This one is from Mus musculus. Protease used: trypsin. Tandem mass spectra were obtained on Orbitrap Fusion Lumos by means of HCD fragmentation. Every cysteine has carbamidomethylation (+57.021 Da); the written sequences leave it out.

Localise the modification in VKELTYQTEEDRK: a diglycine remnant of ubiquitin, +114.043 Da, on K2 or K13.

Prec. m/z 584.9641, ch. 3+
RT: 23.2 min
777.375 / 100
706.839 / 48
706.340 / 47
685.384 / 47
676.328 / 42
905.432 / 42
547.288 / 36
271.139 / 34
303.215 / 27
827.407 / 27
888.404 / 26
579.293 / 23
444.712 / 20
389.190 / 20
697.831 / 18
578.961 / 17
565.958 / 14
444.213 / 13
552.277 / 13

Looking at b5 at 685.384, y11++ at 706.340 and y6 at 777.375, the match is with K2, not with K13. K2 is the modified position, so the peptide reads VK(+114.04)ELTYQTEEDRK.

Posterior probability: 0.99
Annotated peaks:
ion	m/z
y2	303.215
y6++	389.190
y7-H2O++	444.213
y7-NH3++	444.712
y4	547.288
precursor-H2O+++	578.961
precursor-NH3+++	579.293
y5	676.328
b5	685.384
y11-NH3++	697.831
y11++	706.340
y11++ iso1	706.839
y6	777.375
y12++	827.407
y7-NH3	888.404
y7	905.432